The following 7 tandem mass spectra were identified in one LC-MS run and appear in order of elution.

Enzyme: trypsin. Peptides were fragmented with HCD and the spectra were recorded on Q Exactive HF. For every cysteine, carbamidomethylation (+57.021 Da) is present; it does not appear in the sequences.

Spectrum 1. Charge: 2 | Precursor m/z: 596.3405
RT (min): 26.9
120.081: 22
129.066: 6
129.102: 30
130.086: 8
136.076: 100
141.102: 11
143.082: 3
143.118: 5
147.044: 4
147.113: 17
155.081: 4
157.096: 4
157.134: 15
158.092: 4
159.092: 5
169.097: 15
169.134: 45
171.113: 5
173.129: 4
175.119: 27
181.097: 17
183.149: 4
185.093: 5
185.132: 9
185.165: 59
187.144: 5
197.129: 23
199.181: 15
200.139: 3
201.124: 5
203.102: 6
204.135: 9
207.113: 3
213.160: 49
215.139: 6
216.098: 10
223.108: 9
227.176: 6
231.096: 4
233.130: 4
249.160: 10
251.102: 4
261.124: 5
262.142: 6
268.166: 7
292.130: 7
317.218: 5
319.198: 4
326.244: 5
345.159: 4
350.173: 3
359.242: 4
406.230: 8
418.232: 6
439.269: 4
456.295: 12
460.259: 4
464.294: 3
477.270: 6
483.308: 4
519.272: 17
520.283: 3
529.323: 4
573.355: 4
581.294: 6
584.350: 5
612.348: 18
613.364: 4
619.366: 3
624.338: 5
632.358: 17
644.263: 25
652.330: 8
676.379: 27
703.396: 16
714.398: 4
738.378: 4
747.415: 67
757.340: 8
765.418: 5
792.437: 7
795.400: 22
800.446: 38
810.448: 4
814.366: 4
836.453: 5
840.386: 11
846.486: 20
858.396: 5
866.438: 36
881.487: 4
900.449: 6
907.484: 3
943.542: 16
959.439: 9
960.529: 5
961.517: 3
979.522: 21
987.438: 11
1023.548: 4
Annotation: 120.081 imm F | 129.102 y1-H2O | 130.086 y1-NH3 | 147.113 y1 | 185.165 a2 | 200.139 y2-H2O | 201.124 y2-NH3 | 213.160 b2 | 319.198 y3 | 326.244 b3 | 406.230 y4 | 477.270 y5 | 624.338 y6 | 738.378 y7 | 795.400 y8 | 866.438 y9 | 961.517 y10-H2O | 979.522 y10
Sequences that fit:
#1 VLIAGNFASTAK - firm
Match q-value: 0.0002; Neutral mass: 1190.666 Da
Probable co-eluting peptide: YSPVAGYPALR, 2+, precursor 597.32. Ions: 175.119 y1 | 251.102 b2 | 359.242 y3 | 456.295 y4 | 676.379 y6 | 747.415 y7 | 846.486 y8 | 943.542 y9

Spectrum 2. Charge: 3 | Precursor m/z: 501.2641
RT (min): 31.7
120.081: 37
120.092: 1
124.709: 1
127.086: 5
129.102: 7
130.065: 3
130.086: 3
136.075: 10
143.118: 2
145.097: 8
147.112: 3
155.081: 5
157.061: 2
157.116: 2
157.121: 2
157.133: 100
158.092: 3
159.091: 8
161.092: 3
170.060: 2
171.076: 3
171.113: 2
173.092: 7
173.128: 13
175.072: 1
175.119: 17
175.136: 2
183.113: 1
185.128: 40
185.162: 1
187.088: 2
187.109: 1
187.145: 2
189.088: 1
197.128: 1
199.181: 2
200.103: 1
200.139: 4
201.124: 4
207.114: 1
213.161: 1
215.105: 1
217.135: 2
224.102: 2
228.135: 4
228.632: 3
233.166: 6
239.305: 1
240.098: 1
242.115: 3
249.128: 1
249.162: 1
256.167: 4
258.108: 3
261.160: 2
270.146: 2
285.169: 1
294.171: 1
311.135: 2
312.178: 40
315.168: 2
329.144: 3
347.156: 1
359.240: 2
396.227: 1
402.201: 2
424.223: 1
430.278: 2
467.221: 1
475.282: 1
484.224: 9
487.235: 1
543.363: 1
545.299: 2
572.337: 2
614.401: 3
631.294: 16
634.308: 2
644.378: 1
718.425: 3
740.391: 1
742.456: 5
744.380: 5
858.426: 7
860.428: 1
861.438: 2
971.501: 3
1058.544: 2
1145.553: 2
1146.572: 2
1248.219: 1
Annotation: 120.081 imm F | 145.097 int. AT-CO | 155.081 int. AT-H2O | 157.061 int. SS-H2O | 157.133 a2 | 158.092 y1-NH3 | 161.092 int. TS-CO | 171.076 int. TS-H2O | 173.092 int. AT | 173.128 int. SL-CO | 175.072 int. SS | 175.119 y1 | 183.113 int. SL-H2O | 185.128 b2 | 189.088 int. TS | 200.139 int. LN-CO | 201.124 int. SL | 228.135 int. LN | 256.167 b3 | 312.178 y2 | 315.168 int. SLN | 347.156 int. ATSS | 402.201 int. SSLN | 484.224 y4 | 631.294 y5 | 740.391 b8-H2O | 744.380 y6 | 858.426 y7 | 971.501 y8 | 1058.544 y9 | 1145.553 y10
Sequences that fit:
#1 ALATSSLNIFGDHR - firm
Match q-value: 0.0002; Neutral mass: 1500.770 Da
Probable co-eluting peptide: IFQALAIAR, 2+, precursor 501.81. Ions: 261.160 b2 | 359.240 y3 | 430.278 y4 | 543.363 y5 | 614.401 y6 | 644.378 b6 | 742.456 y7

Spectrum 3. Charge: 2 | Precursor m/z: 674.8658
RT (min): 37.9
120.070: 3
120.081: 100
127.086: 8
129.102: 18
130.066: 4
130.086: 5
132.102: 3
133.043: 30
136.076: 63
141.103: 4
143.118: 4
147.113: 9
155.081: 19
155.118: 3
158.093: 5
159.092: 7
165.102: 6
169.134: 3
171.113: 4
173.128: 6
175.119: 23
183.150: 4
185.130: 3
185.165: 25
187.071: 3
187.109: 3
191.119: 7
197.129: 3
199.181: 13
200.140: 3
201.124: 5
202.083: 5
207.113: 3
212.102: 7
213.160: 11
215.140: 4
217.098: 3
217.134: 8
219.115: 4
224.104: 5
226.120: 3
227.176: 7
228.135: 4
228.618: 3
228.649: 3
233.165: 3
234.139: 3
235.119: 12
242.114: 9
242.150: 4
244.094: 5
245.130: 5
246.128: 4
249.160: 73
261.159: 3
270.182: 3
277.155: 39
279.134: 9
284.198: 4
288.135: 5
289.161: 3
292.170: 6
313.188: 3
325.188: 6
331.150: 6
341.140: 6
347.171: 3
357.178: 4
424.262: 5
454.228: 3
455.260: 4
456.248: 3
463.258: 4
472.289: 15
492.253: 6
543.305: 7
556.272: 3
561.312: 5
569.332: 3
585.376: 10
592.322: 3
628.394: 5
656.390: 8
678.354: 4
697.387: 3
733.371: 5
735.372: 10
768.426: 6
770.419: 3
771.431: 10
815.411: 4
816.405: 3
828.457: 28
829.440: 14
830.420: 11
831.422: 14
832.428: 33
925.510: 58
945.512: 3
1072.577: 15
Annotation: 120.081 imm F | 127.086 int. PG-CO | 136.076 imm Y | 155.081 int. PG | 158.093 y1-NH3 | 173.128 int. SL-CO | 175.119 y1 | 187.071 int. GE | 201.124 int. SL | 212.102 int. PGG | 217.134 int. FP-CO | 233.165 int. IF-CO | 244.094 int. GGE | 245.130 int. FP | 249.160 a2 | 261.159 int. IF | 277.155 b2 | 357.178 int. GGEL | 454.228 int. PGGEL | 455.260 y4-NH3 | 463.258 y9++ | 472.289 y4 | 585.376 y5 | 697.387 y6-NH3 | 771.431 y7 | 828.457 y8 | 925.510 y9 | 1072.577 y10
Sequences that fit:
#1 YIFPGGELPSLR - firm
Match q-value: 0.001; Neutral mass: 1347.717 Da

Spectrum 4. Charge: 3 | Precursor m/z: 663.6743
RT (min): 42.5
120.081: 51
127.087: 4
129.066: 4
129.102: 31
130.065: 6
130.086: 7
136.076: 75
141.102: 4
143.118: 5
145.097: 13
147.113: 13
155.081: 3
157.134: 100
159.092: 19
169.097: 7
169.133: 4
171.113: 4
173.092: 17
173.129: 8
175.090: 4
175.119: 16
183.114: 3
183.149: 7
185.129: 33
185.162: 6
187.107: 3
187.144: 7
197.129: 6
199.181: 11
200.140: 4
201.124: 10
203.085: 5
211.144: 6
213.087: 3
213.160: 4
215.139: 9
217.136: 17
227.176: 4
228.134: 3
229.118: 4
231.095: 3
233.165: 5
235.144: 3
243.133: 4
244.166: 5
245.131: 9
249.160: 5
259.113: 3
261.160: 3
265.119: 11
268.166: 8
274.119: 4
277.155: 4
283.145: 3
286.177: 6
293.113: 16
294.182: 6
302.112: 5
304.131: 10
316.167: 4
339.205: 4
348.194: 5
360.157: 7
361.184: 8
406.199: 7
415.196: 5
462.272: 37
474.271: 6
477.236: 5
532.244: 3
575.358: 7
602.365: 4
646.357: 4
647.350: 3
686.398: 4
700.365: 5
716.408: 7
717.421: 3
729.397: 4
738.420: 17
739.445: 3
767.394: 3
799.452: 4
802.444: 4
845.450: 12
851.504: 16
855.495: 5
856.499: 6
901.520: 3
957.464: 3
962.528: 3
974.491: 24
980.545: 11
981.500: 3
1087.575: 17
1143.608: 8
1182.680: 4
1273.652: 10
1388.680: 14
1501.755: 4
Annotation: 157.134 a2 | 159.092 imm W | 175.119 y1 | 185.129 b2 | 268.166 b3-H2O | 286.177 b3 | 304.131 int. TAM | 316.167 int. AMI | 339.205 b4-H2O | 360.157 int. MID | 361.184 y3 | 415.196 int. IDW | 474.271 y4 | 602.365 y5 | 716.408 y6 | 845.450 y7 | 957.464 y8-NH3 | 974.491 y8 | 1087.575 y9 | 1273.652 y10 | 1388.680 y11 | 1501.755 y12
Sequences that fit:
#1 AITAMIDWLEENKLGER - firm
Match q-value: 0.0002; Neutral mass: 1988.001 Da
Probable co-eluting peptide: ALYEIYLPAFK, 2+, precursor 664.37. Ions: 147.113 y1 | 294.182 y2 | 348.194 b3 | 462.272 y4 | 477.236 b4 | 575.358 y5 | 738.420 y6 | 851.504 y7 | 980.545 y8 | 1143.608 y9

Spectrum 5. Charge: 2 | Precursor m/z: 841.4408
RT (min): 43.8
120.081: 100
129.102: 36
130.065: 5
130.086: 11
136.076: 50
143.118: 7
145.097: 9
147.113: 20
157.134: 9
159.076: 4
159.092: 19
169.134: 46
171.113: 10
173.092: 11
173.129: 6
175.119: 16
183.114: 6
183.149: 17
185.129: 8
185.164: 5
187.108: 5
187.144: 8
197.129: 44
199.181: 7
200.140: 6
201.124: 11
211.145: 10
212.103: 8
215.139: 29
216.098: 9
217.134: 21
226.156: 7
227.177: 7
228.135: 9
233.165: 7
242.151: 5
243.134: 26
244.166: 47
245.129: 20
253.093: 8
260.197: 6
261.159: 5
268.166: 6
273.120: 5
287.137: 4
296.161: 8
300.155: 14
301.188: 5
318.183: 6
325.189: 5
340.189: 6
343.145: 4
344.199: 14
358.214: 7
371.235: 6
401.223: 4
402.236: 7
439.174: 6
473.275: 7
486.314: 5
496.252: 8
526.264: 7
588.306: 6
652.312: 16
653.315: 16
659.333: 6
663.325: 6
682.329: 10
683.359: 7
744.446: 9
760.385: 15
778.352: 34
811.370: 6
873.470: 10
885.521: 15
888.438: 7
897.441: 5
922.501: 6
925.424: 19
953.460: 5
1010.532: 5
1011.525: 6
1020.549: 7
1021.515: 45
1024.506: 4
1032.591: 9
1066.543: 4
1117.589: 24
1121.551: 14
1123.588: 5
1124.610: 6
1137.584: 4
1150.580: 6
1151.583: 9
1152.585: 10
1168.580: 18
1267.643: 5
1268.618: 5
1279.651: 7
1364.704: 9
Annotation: 120.081 imm F | 129.102 y1-H2O | 130.086 y1-NH3 | 143.118 a2 | 147.113 y1 | 159.092 imm W | 171.113 b2 | 226.156 y2-H2O | 244.166 y2 | 318.183 b3 | 340.189 int. PLE | 344.199 int. FPV | 358.214 int. FPL | 439.174 int. WHD | 496.252 y4 | 526.264 int. PLEW | 663.325 int. PLEWH | 682.329 y5 | 778.352 int. PLEWHD | 811.370 y6 | 1021.515 y8 | 1150.580 y9-H2O | 1151.583 y9-H2O isotope | 1152.585 y9-H2O 2nd isotope | 1168.580 y9 | 1267.643 y10 | 1364.704 y11
Sequences that fit:
#1 LGFPVFPLEWHDPK - firm
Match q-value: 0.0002; Neutral mass: 1680.867 Da

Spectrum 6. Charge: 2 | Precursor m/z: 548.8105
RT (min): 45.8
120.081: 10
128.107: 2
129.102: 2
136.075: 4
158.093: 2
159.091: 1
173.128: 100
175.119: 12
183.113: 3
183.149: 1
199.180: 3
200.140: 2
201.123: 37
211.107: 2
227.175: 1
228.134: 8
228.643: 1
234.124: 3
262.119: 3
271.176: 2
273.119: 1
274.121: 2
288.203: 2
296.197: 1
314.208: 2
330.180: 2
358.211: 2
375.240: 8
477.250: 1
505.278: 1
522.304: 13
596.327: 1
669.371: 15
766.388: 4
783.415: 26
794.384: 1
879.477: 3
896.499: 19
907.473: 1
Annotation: 120.081 imm F | 158.093 y1-NH3 | 173.128 a2 | 175.119 y1 | 183.113 b2-H2O | 199.180 int. LL-CO | 200.140 int. LN-CO | 201.123 b2 | 227.175 int. LL | 228.134 int. LN | 234.124 int. NF-CO | 262.119 int. NF | 271.176 y2-NH3 | 288.203 y2 | 296.197 b3-H2O | 314.208 b3 | 358.211 y3-NH3 | 505.278 y4-NH3 | 522.304 y4 | 669.371 y5 | 766.388 y6-NH3 | 783.415 y6 | 879.477 y7-NH3 | 896.499 y7
Sequences that fit:
#1 SLLNFFSLR - firm
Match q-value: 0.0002; Neutral mass: 1095.606 Da

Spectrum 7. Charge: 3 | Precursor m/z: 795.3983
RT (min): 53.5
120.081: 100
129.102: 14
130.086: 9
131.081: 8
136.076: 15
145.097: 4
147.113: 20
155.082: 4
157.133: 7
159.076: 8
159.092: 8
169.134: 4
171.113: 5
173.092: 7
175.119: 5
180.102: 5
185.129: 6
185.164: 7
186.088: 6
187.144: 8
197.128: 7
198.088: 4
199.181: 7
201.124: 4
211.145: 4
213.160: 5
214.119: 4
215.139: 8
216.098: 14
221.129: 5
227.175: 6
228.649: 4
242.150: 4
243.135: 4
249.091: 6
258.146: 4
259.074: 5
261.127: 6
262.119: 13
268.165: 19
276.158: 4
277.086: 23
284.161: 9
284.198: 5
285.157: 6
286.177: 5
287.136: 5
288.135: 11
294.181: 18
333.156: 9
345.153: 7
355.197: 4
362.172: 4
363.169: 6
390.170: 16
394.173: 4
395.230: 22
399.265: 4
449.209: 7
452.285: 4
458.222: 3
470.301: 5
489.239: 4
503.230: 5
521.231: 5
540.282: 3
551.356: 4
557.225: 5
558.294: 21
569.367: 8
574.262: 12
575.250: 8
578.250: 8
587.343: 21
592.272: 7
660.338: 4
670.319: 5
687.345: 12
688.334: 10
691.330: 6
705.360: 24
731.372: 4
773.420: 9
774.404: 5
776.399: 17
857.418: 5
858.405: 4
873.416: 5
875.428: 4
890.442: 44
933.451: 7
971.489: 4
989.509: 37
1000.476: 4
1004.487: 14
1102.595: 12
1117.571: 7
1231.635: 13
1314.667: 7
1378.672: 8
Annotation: 120.081 imm F | 129.102 y1-H2O | 130.086 y1-NH3 | 131.081 a2 | 136.076 imm Y | 145.097 int. TA-CO | 147.113 y1 | 155.082 int. TA-H2O | 157.133 int. AI-CO | 159.076 b2 | 173.092 int. TA | 185.129 int. AI | 185.164 int. LV-CO | 186.088 int. NA | 187.144 int. TI-CO | 197.128 int. TI-H2O | 198.088 int. NT-H2O | 201.124 int. IS | 213.160 int. LV | 214.119 int. VN | 215.139 int. TI | 216.098 int. NT | 243.135 int. EL | 249.091 int. M(ox)E-CO | 259.074 int. M(ox)E-H2O | 261.127 int. IM(ox) | 262.119 int. FN | 268.165 int. TAI-H2O | 277.086 int. M(ox)E | 285.157 int. VNA | 286.177 int. TAI | 287.136 int. NTA | 288.135 b3-H2O | 294.181 y2 | 333.156 int. NAF | 345.153 int. TFN-H2O | 362.172 int. TIM(ox) | 363.169 int. TFN | 390.170 int. IM(ox)E | 395.230 y3 | 449.209 int. STIM(ox) | 489.239 int. M(ox)ELV | 503.230 b5-H2O | 521.231 b5 | 540.282 y4-H2O | 558.294 y4 | 574.262 b6-H2O | 575.250 b6-NH3 | 592.272 b6 | 687.345 b7-H2O | 688.334 b7-NH3 | 705.360 b7 | 776.399 y6 | 873.416 y7-NH3 | 875.428 b9-H2O | 890.442 y7 | 989.509 y8 | 1102.595 y9 | 1231.635 y10 | 1314.667 y11-CH4SO | 1378.672 y11
Sequences that fit:
#1 GTFNTAISTIM(ox)ELVNAFYTFK - firm
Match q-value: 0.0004; Neutral mass: 2383.173 Da